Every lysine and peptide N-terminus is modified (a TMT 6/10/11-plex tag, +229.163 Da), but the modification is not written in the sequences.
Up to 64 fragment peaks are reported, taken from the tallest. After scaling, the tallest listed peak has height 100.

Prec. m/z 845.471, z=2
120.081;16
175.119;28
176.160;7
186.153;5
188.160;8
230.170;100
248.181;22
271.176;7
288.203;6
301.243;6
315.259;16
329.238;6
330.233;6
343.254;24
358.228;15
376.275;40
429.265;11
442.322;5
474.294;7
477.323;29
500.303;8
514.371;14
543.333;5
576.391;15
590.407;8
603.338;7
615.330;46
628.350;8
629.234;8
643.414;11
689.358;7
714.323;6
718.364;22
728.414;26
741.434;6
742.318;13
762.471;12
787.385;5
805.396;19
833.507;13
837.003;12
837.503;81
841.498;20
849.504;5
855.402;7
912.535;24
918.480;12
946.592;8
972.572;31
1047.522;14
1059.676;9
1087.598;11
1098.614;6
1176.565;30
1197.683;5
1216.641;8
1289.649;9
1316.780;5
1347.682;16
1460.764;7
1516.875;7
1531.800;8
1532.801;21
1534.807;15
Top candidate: LMEDSIEEIIIR
Confidence: 99%
Chemical formula: C71[13C]4H129N16[15N]O24S | Backbone bonds with an ion: 11 of 11 | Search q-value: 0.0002 | Source protein: Putative tRNA pseudouridine synthase Pus10 (Pus10, Q9VPK7) | Position in protein: 276-287 | Observed mass: 1688.927 Da
Annotated peaks: 230.170 tag ion, 972.572 y8, 1176.565 b8, 175.119 y1, 343.254 b1, 718.364 b4, 805.396 b5, 1347.682 y11, 315.259 a1, 1047.522 b7, 514.371 y4, 918.480 b6, 643.414 y5, 1087.598 y9, 1289.649 b9, 1216.641 y10, 271.176 y2-NH3, 474.294 b2, 603.338 b3, 288.203 y2, 787.385 b5-H2O

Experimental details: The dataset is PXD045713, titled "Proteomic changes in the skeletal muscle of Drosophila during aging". Organism(s): Drosophila melanogaster. Sample details: run type: fraction series; strain: w1118; material: thorax (skeletal muscle), male; mixed conditions: age 1 week and 8 weeks; fraction: 11. Digestion was done with trypsin. Spectra were recorded on Orbitrap Fusion using HCD fragmentation.